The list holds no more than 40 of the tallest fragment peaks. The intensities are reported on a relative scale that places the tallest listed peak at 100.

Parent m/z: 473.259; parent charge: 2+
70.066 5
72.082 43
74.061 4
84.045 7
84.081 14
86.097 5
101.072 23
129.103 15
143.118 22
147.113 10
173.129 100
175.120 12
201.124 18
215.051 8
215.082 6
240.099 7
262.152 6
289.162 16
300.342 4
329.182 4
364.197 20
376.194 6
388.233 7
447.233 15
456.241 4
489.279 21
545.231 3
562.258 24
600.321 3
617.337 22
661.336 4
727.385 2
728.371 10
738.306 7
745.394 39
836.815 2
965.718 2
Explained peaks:
mz,ion
175.120,y1
289.162,y2
388.233,y3
489.279,y4
617.337,y5
745.394,y6
201.124,b2
329.182,b3
727.385,y6-H2O
728.371,y6-NH3
364.197,y6-H2O^2
74.061,a1
173.129,a2
72.082,imm(V)
84.045,imm(Q-NH3)
101.072,imm(Q)
Best match: TVQQTVNR
Confidence: 0.99
Elemental formula: C38H68N14O14 | Calculated monoisotopic mass: 944.5039 Da | Intensity explained: 67% | Backbone bonds with an ion: 6 of 7 | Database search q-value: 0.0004 | Protein: Nucleosome assembly protein (PF3D7_1203700, Q8I608) | Stretches of unproven order: T1-V2

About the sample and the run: The sample under study is from Plasmodium falciparum 3D7. Recorded for this sample: strain: 3D7. enzyme=trypsin. Recorded with HCD fragmentation (instrument: Q Exactive HF-X).